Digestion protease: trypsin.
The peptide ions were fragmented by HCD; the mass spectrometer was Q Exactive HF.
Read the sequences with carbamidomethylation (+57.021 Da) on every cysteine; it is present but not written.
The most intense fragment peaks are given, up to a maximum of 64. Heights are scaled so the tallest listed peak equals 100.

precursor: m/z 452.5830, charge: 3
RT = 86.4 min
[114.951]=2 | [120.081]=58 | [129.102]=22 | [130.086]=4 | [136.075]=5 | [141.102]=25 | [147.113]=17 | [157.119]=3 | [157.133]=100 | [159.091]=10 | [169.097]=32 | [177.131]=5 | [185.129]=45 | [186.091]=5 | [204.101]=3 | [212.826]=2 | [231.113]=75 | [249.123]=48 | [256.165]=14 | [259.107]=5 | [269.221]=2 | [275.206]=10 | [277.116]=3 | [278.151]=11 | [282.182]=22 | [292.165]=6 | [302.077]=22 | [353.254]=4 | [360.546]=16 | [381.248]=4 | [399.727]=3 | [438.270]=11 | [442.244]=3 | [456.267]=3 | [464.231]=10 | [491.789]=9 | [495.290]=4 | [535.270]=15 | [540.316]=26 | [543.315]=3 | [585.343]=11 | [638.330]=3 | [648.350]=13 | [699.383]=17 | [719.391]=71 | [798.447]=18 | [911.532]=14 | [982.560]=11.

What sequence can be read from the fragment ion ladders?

At charge 3+, a precursor m/z of 452.5830 gives a neutral mass of 1354.727 Da.

From the C-terminus, the y series, with water plus one proton (19.018) as its origin:
y1 147.113: +128.095 = K
y2 275.206: +128.093 = K
y3 438.270: +163.064 = Y
y4 585.343: +147.073 = F
y5 699.383: +114.040 = N
y6 798.447: +99.064 = V
y7 911.532: +113.085 = L/I
y8 982.560: +71.028 = A
From the last y ion to the whole peptide (MH+): 373.17 = a gap (residues unknown)

What the steps support is <gap 373.17>ALVNFYKK; they leave the rest open. L is written for L/I.

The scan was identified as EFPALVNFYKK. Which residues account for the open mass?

373.17 Da is EFP, whose residues add up to 373.164.
Whole peptide: calculated 1354.729 Da, measured 1354.727.

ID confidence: 99%
Assigned peaks: imm F at 120.081 | y1-H2O at 129.102 | y1-NH3 at 130.086 | imm Y at 136.075 | y1 at 147.113 | a2 at 249.123 | b2-H2O at 259.107 | y2 at 275.206 | b2 at 277.116 | internal PAL at 282.182 | y9^3 at 360.546 | internal PALV at 381.248 | y6^2 at 399.727 | y3 at 438.270 | y7^2 at 456.267 | y8^2 at 491.789 | internal PALVN at 495.290 | y9^2 at 540.316 | y4 at 585.343 | y5 at 699.383 | y6 at 798.447 | y7 at 911.532 | y8 at 982.560
Probable co-eluting peptide: ALALAWMK (2+), giving b2 at 185.129 | b3 at 256.165 | y2 at 278.151 | y3 at 464.231 | y4 at 535.270 | y5 at 648.350 | y6 at 719.391